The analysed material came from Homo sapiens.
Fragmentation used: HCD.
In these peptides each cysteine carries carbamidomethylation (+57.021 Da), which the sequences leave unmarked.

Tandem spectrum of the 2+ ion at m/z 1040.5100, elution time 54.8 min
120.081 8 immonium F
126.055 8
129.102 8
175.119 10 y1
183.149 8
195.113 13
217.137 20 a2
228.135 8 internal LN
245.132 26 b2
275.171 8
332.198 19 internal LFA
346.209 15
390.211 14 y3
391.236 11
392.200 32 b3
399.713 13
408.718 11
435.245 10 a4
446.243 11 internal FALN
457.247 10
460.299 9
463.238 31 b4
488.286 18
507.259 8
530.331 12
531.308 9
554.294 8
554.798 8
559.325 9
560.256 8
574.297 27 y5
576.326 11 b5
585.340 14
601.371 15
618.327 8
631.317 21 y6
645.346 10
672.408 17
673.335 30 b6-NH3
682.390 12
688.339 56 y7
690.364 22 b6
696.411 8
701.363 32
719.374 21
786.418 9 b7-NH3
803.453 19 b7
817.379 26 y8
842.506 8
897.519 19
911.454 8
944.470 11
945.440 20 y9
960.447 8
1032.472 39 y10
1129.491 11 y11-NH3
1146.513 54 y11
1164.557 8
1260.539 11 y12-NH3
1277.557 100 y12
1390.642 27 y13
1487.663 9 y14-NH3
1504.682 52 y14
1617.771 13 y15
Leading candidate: MLFALNIMNSQEGGPSSQR
Chance of being right: 90%
Other contenders: -
Mods: none
Calculated monoisotopic mass: 2078.9877 Da
Mass error: +8.5 ppm
Share of listed intensity explained: 65%
Bonds covered: 15 of 18
Stretches of unproven order: M1-L2, P15-S16, S17-Q18